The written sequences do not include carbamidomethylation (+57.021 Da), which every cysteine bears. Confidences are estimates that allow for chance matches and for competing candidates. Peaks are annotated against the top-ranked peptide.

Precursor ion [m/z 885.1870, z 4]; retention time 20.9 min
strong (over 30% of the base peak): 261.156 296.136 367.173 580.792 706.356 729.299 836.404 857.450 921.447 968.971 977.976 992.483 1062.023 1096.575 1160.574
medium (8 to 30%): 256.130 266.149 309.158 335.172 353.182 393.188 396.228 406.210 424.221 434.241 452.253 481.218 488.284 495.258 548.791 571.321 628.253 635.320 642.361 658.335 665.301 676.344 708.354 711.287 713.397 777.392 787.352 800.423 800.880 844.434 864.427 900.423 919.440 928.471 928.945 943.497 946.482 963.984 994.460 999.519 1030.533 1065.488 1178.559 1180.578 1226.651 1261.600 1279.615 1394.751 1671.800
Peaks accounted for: 261.156 y2, 488.284 y4, 635.320 y5, 706.356 y6, 777.392 y7, 864.427 y8, 921.447 y9, 992.483 y10, 1160.574 y12, 580.792 y12++, 708.354 y15++, 1180.578 y25++, 296.136 b3, 367.173 b4, 481.218 b6, 628.253 b7, 729.299 b8, 1065.488 b12, 1178.559 b13, 1279.615 b14, 800.880 b17++, 1671.800 b18, 836.404 b18++, 977.976 b21++, 1062.023 b23++, 571.321 y5-CH4SO, 642.361 y6-CH4SO, 713.397 y7-CH4SO, 800.423 y8-CH4SO, 857.450 y9-CH4SO, 999.519 y11-CH4SO, 1096.575 y12-CH4SO, 548.791 y12-CH4SO++, 665.301 b8-CH4SO, 711.287 b8-H2O, 1261.600 b14-H2O, 919.440 b20-H2O++, 968.971 b21-H2O++, 256.130 internal APS, 266.149 internal PPA, 353.182 internal PAPS, 393.188 internal PSHA, 424.221 internal PAPSA, 452.253 internal PSVPA, 495.258 internal PSAPAA
Proposed sequence: SHAAGGM[Oxidation]TPPAALTPSHAPSVPAPSAPAAGSAAM[Oxidation]NINK
Chance of being right: 0.99
Chemical formula: C150H241N45O50S2
Calculated monoisotopic mass: 3536.7140 Da
Error: +1.4 ppm
Matched intensity: 81%
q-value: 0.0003
Source protein: Uncharacterized protein (NITMOv2_0954, A0A0K2G8V4)
Species: Nitrospira moscoviensis
Measured neutral mass: 3536.719 Da

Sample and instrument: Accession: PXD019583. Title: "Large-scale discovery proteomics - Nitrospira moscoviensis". Organism: Nitrospira moscoviensis. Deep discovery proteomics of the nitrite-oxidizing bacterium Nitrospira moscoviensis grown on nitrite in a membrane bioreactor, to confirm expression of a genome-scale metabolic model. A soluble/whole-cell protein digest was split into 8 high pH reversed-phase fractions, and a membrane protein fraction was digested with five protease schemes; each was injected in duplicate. Sample details: strain: M-1; genome: NZ_CP011801.1; material: cells; medium: NOB mineral salts medium with nitrite; setting: membrane bioreactor, steady state; extract: membrane protein fraction (DDM solubilised). Enzymatic digestion was performed using trypsin. Source instrument: Q Exactive.